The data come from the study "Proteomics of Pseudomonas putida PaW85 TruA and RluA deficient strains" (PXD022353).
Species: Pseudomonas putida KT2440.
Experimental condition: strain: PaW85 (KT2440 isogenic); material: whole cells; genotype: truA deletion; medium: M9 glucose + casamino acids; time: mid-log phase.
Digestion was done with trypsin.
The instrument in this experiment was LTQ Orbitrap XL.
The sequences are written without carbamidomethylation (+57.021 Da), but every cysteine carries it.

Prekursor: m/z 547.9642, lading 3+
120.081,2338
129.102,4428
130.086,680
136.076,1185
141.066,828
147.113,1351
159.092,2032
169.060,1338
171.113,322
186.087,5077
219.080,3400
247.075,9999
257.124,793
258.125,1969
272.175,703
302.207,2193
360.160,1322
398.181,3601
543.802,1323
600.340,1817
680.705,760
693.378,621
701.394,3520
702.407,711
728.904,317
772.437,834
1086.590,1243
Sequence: ANAWIADKAPWSLAK
Posterior probability: 99%
Could also be: none
Modified residues: none
Theoretical neutral mass: 1640.8675 Da
Precursor mass error: +2.0 ppm
Backbone bonds with an ion: 7 of 14
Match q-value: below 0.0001
Stretches of unproven order: A1-N2, A6-K8, P10-A14
Fragment assignments:
y1+ 147.113
y6+ 701.394
y7+ 772.437
y10+ 1086.590
y10++ 543.802
y11++ 600.340
y12++ 693.378
y13++ 728.904
b2+ 186.087
b3+ 257.124
y1-H2O+ 129.102
y1-NH3+ 130.086
b2-NH3+ 169.060
W immonium 159.092